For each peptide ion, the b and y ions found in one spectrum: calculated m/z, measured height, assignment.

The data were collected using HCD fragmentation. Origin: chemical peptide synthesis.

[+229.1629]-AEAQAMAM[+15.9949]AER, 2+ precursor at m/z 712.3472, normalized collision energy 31
175.119;1000 (y1),301.207;460 (b1),304.162;80 (y2),375.199;100 (y3),430.250;720 (b2),
501.287;220 (b3),593.271;110 (y5),629.346;380 (b4),700.383;520 (b5),724.312;50 (y6),
795.349;100 (y7),831.423;320 (b6),902.460;320 (b7),923.407;80 (y8),994.444;140 (y9),
1049.496;80 (b8),1120.533;40 (b9),1123.487;90 (y10),1249.575;130 (b10)

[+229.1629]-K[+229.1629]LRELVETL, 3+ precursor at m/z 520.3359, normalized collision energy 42
132.102;774 (y1),233.150;560 (y2),294.218;67 (b1(2+)),350.760;93 (b2(2+)),428.810;187 (b3(2+)),
493.332;560 (b4(2+)),549.874;800 (b5(2+)),599.408;627 (b6(2+)),663.929;1000 (b7(2+)),714.453;53 (b8(2+)),
1098.740;27 (b5)

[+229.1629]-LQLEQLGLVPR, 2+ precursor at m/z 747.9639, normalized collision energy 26
175.119;140 (y1),272.172;790 (y2),343.254;1000 (b1),371.240;210 (y3),471.313;510 (b2),
484.324;70 (y4),541.346;260 (y5),584.397;290 (b3),654.430;140 (y6),713.440;570 (b4),
782.488;530 (y7),841.498;220 (b5),911.531;340 (y8),954.582;210 (b6),1011.604;310 (b7),
1024.615;340 (y9),1124.688;370 (b8),1152.674;670 (y10),1223.756;610 (b9)

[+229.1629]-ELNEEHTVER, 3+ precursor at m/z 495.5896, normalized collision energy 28
175.119;360 (y1),304.162;90 (y2),321.172;840 (y5(2+)),359.213;140 (b1),385.693;390 (y6(2+)),
403.230;320 (y3),450.215;30 (y7(2+)),472.297;150 (b2),491.246;530 (b6(2+)),504.278;1000 (y4),
507.236;20 (y8(2+)),541.769;160 (b7(2+)),563.778;20 (y9(2+)),586.340;250 (b3),591.304;10 (b8(2+)),
641.337;350 (y5),655.825;80 (b9(2+)),715.382;400 (b4),770.379;50 (y6),844.425;320 (b5),
899.422;20 (y7)

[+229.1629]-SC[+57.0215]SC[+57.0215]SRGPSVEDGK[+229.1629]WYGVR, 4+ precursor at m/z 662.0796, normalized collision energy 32
175.119;270 (y1),317.202;20 (b1),331.209;20 (y3),477.233;50 (b2),484.218;170 (b6(2+)),
494.272;30 (y4),512.729;40 (b7(2+)),541.289;40 (y12(3+)),547.819;1000 (y7(2+)),564.265;40 (b3),
604.771;40 (b9(2+)),605.333;160 (y8(2+)),641.341;50 (y15(3+)),654.305;50 (b10(2+)),655.989;150 (b14(3+)),
669.854;80 (y9(2+)),680.352;30 (y5),694.684;20 (y16(3+)),718.015;110 (b15(3+)),718.827;100 (b11(2+)),
723.695;30 (y17(3+)),724.296;40 (b4),762.904;60 (y11(2+)),772.370;140 (b16(3+)),776.340;860 (b12(2+)),
791.377;230 (b17(3+)),811.430;130 (y12(2+)),824.400;370 (b18(3+)),839.941;280 (y13(2+))

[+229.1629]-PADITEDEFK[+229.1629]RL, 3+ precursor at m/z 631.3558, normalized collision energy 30
396.768;216 (y4(2+)),398.260;27 (b2),461.290;1000 (y5(2+)),513.287;406 (b3),518.803;324 (y6(2+)),
626.371;162 (b4),633.848;108 (y8(2+)),690.390;541 (y9(2+)),747.904;54 (y10(2+)),783.422;54 (y11(2+)),
802.932;54 (b10(2+)),856.461;108 (b6),971.488;297 (b7),1100.531;54 (b8)

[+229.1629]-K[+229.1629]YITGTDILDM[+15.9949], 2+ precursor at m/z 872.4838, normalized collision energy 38
166.053;140 (y1),281.080;120 (y2),394.164;20 (y3),511.326;30 (b5(2+)),561.850;40 (b6(2+)),
587.428;90 (b1),619.363;1000 (b7(2+)),675.905;90 (b8(2+)),732.447;20 (b9(2+)),750.491;40 (b2),
789.961;50 (b10(2+)),863.576;30 (b3),964.623;10 (b4),1237.719;100 (b7),1350.803;10 (b8)

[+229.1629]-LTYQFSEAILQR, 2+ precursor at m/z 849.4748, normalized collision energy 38
175.119;880 (y1),303.178;170 (y2),343.254;1000 (b1),416.262;160 (y3),444.302;580 (b2),
529.346;100 (y4),600.383;490 (y5),607.365;300 (b3),729.425;70 (y6),735.424;530 (b4),
816.457;160 (y7),882.492;200 (b5),963.526;220 (y8),969.524;120 (b6),1091.584;160 (y9),
1098.567;230 (b7),1169.604;330 (b8),1254.648;210 (y10),1282.688;120 (b9),1355.695;300 (y11),
1395.772;30 (b10),1523.831;40 (b11)

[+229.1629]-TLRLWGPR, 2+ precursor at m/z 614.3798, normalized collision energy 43
175.119;1000 (y1),272.172;579 (y2),329.193;333 (y3),331.218;772 (b1),444.302;474 (b2),
515.273;386 (y4),600.403;193 (b3),628.357;298 (y5),897.542;140 (y7)

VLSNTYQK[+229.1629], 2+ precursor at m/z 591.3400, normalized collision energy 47
213.160;290 (b2),376.276;1000 (y1),504.334;850 (y2),667.398;460 (y3),768.445;100 (y4),
882.488;40 (y5),969.520;90 (y6)